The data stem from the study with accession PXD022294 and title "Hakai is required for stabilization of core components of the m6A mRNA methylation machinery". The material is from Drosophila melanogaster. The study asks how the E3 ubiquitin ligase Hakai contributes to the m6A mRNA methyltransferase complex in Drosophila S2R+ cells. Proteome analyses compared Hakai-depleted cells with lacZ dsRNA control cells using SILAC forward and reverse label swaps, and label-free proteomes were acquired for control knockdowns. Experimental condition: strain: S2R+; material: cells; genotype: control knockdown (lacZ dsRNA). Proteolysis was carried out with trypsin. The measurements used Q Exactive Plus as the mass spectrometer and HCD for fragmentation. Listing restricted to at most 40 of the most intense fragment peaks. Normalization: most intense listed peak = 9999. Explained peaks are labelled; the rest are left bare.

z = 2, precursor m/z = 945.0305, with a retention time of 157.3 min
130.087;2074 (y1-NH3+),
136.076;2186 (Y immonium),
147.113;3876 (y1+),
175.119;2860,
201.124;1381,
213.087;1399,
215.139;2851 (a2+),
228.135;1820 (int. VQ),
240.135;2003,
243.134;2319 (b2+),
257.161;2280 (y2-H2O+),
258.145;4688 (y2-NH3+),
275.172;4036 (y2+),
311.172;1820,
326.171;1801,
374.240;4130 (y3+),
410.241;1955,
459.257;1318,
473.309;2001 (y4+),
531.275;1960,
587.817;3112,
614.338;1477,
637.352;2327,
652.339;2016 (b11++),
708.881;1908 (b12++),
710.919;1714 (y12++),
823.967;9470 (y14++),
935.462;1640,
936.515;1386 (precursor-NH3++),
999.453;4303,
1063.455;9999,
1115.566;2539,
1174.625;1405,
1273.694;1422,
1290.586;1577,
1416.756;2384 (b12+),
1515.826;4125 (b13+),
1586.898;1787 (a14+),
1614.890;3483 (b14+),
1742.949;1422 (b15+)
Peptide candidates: {"LEPEYRPGITFIVVQK": "90%"}
PTMs: none
Backbone bonds with an ion: 7 of 15
Source protein: Protein argonaute-1 (AGO1, Q32KD4)
Species: Drosophila melanogaster
Measured neutral mass: 1888.046 Da
Order not fixed by the main ion series: L1-E2, P3-E4, Y5-F11